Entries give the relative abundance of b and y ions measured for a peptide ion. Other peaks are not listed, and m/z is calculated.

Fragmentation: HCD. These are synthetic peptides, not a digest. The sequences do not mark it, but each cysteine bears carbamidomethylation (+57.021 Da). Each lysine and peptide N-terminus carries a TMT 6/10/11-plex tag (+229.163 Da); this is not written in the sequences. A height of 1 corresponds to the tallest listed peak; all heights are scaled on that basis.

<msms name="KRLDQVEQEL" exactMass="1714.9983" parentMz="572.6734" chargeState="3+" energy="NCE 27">
<mz_array>132.1019 261.1445 389.2031 550.3530 599.8873 664.4086 728.4378 745.3727 792.9591</mz_array>
<intensity_array>0.29 0.10 0.05 0.07 0.24 0.66 0.93 0.07 1.00</intensity_array>
<annotation>"y1" "y2" "y3" "b5^2" "b6^2" "b7^2" "b8^2" "y6" "b9^2"</annotation>
</msms>

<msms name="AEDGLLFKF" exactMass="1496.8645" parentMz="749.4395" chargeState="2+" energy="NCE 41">
<mz_array>166.0863 301.2073 430.2499 523.3442 545.2769 602.2983 666.9000 670.4125 715.3824 783.4966 828.4664 896.5807 953.6022 975.5349 1068.6292 1197.6716</mz_array>
<intensity_array>0.05 0.30 0.28 0.42 1.00 0.59 0.11 0.43 0.91 0.27 0.67 0.07 0.41 0.28 0.12 0.09</intensity_array>
<annotation>"y1" "b1" "b2" "y2" "b3" "b4" "b8^2" "y3" "b5" "y4" "b6" "y5" "y6" "b7" "y7" "y8"</annotation>
</msms>

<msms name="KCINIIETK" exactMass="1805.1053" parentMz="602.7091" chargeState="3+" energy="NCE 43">
<mz_array>294.2177 374.2330 376.2757 416.7707 430.7751 473.7922 477.3234 487.7965 530.3342 544.3386 587.4281 600.8806 606.3660 665.4019 719.4501 747.4587 832.5341 860.5428 946.5771 974.5858 1059.6611 1087.6698 1200.7539</mz_array>
<intensity_array>0.07 0.25 0.34 0.46 0.19 0.32 0.28 1.00 0.28 0.21 0.07 0.05 0.29 0.04 0.21 0.03 0.05 0.02 0.05 0.10 0.02 0.02 0.01</intensity_array>
<annotation>"b1^2" "b2^2" "y1" "y5^2" "b3^2" "y6^2" "y2" "b4^2" "y7^2" "b5^2" "b1" "b6^2" "y3" "b7^2" "y4" "b2" "y5" "b3" "y6" "b4" "y7" "b5" "b6"</annotation>
</msms>

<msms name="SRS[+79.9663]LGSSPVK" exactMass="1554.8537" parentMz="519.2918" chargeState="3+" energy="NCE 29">
<mz_array>237.1553 286.7021 320.6545 330.2181 376.2757 377.1965 405.7072 449.2233 475.3441 492.7393 572.3969 590.7999 659.4290 746.4610 803.4824 916.5665</mz_array>
<intensity_array>0.06 0.26 0.51 0.09 0.42 0.06 0.50 0.29 0.12 0.30 1.00 0.09 0.37 0.16 0.15 0.12</intensity_array>
<annotation>"b2^2" "y3^2" "b3^2" "y4^2" "y1" "b4^2" "b5^2" "b6^2" "y2" "b7^2" "y3" "b9^2" "y4" "y5" "y6" "y7"</annotation>
</msms>

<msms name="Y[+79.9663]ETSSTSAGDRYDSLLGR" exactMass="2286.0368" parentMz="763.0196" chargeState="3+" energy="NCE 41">
<mz_array>175.1190 232.1404 345.2245 458.3085 473.1999 490.2696 545.3406 547.7831 576.2938 602.2424 611.8124 655.3284 660.3675 703.2902 705.8522 732.8139 749.3682 790.3221 792.8843 823.4308 843.4081 871.8591 877.3542 907.9294 915.3751 971.9171 1056.9698 1308.5194</mz_array>
<intensity_array>0.61 0.24 0.17 0.07 0.26 0.42 1.00 0.03 0.06 0.23 0.07 0.06 0.20 0.16 0.07 0.05 0.04 0.14 0.07 0.28 0.13 0.22 0.06 0.06 0.07 0.04 0.05 0.05</intensity_array>
<annotation>"y1" "y2" "y3" "y4" "b1" "y8^2" "y5" "y9^2" "y10^2" "b2" "y11^2" "y12^2" "y6" "b3" "y13^2" "b11^2" "y14^2" "b4" "y15^2" "y7" "y16^2" "b13^2" "b5" "y17^2" "b14^2" "b15^2" "b17^2" "b10"</annotation>
</msms>

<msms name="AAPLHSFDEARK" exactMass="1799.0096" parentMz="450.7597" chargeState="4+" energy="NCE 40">
<mz_array>301.2073 302.2106 360.2237 366.7319 372.2444 376.2757 403.7397 406.8858 424.2454 469.2972 497.7796 534.7874 541.2956 582.3813 603.4139 609.8251 666.3671 994.5519 1081.5840</mz_array>
<intensity_array>0.31 0.21 0.02 0.16 1.00 0.23 0.02 0.02 0.02 0.18 0.09 0.01 0.29 0.33 0.01 0.09 0.02 0.01 0.02</intensity_array>
<annotation>"b1" "y3^2" "b5^2" "y4^2" "b2" "y1" "b6^2" "y8^3" "y5^2" "b3" "y6^2" "b8^2" "y7^2" "b4" "y3" "y8^2" "y9^2" "y6" "y7"</annotation>
</msms>